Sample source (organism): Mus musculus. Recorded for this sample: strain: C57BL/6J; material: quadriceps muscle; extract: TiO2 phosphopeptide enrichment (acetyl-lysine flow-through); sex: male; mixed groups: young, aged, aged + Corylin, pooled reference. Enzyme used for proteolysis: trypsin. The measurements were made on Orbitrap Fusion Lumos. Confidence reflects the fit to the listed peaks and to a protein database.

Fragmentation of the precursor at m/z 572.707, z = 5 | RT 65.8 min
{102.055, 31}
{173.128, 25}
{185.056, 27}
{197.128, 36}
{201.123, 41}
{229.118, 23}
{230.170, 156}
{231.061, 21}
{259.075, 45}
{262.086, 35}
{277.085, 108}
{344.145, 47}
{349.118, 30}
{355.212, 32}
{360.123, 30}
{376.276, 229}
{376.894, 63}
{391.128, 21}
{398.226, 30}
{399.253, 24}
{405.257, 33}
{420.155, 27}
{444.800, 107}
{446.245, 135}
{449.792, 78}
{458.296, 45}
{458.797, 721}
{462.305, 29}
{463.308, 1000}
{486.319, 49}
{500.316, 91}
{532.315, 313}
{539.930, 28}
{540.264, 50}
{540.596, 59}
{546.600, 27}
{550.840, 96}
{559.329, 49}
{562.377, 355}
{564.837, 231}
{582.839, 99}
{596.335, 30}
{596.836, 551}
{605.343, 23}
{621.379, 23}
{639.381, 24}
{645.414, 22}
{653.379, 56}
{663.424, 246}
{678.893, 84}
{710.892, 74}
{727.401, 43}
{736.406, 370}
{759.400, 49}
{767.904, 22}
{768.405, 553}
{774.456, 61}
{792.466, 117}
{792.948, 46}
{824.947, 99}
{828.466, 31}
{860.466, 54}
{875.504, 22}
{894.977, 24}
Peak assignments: 376.276 y1; 463.308 y2; 562.377 y3; 663.424 y4; 792.466 y5; 446.245 b2; 559.329 b3; 458.797 b4^2; 532.315 b5^2; 596.836 b6^2; 653.379 b7^2; 710.892 b8^2; 768.405 b9^2; 824.947 b10^2; 860.466 b11^2; 645.414 y4-H2O; 774.456 y5-H2O; 875.504 y6-CH4SO; 449.792 b4-H2O^2; 759.400 b9-H2O^2; 894.977 b12-H2O^2; 173.128 internal-TV-CO; 201.123 internal-TV; 229.118 internal-ID; 231.061 internal-DD; 259.075 internal-M[Oxidation]E-H2O; 262.086 internal-NM[Oxidation]; 277.085 internal-M[Oxidation]E; 344.145 internal-IDD; 349.118 internal-SNM[Oxidation]; 391.128 internal-NM[Oxidation]E; 420.155 internal-ASNM[Oxidation]; 102.055 E immonium; 230.170 cleaved tag
Sequences that fit:
1) [TMT6plex]-SELK[TMT6plex]M[Oxidation]EIDDLASNM[Oxidation]ETVSK[TMT6plex], very high
PTMs: a TMT 6/10/11-plex tag on the N-terminus, a TMT 6/10/11-plex tag on K4, oxidation on M5, oxidation on M14 and a TMT 6/10/11-plex tag on K19
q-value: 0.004
Organism: Mus musculus
Measured neutral mass: 2858.499 Da
Order not shown by the fragments: S1-E2, S12-M14